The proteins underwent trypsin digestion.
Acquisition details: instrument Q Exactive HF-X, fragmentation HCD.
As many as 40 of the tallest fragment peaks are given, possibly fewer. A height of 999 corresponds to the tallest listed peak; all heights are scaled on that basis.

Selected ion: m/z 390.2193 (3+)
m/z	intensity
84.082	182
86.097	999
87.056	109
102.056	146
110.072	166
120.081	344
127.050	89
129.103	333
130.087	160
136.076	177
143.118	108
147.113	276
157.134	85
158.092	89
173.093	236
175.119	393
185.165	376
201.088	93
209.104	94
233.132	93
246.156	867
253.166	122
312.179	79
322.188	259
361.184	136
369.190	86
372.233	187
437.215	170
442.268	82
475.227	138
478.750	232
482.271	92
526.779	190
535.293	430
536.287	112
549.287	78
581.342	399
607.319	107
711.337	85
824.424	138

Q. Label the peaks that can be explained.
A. 175.12 -> y1+ | 246.16 -> y2+ | 361.18 -> y3+ | 475.23 -> y4+ | 478.75 -> y8++ | 535.29 -> y9++ | 581.34 -> b5+ | 158.09 -> y1-NH3+ | 526.78 -> y9-NH3++ | 185.17 -> a2+ | 369.19 -> int(RPD) | 482.27 -> int(IRPD) | 86.10 -> immonium L/I | 87.06 -> immonium N

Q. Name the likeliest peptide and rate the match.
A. VIRPDLNDAR
Confidence: 99%
Next best: none close

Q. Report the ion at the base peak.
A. m/z 86.097 represents immonium L/I, namely the immonium ion of leucine or isoleucine.

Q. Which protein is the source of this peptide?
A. DUF547 domain-containing protein (Esi_0021_0059, D7FR47), residues 143 to 152.